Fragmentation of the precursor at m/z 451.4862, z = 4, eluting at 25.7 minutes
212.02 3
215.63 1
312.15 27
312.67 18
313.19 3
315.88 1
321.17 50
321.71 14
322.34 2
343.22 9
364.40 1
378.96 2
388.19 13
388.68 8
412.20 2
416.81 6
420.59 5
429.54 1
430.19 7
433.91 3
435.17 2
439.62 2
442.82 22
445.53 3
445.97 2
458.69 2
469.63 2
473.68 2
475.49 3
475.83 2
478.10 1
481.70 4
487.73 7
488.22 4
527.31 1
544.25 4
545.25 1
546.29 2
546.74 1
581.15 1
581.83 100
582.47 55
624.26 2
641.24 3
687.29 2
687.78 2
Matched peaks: 343.22 is y_3 | 430.19 is y_4 | 544.25 is y_5 | 641.24 is y_6 | 321.17 is y_6²⁺ | 433.91 is y_9²⁺ | 442.82 is y_13³⁺ | 546.29 is b_8²⁺ | 581.83 is b_9²⁺ | 388.19 is b_9³⁺ | 545.25 is y_5 isotope
ID: (tmtpro)-ATHHEGPGAPNSPAR
Confidence in the match: very strong
Chemical formula: C70[13C]7H120N24[15N]2O24 | Calculated monoisotopic mass: 1801.9144 Da | Precursor mass error: +0.7 ppm | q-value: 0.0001 | Protein: 1,4-alpha-glucan branching enzyme GlgB (glgB, A0A291QGH9) | Position in protein: 594-608

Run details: Origin (species): Streptomyces formicae. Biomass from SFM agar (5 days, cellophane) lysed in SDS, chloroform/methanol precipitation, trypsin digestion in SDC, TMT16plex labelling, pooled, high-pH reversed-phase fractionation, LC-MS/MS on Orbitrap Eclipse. Experimental condition: material: whole-cell biomass; medium: SFM agar; time: 5 days growth. The peptides come from proteins digested with trypsin. Tandem mass spectra were obtained on Orbitrap Eclipse by means of CID fragmentation. The fragment scans are low resolution (about ±0.5 m/z).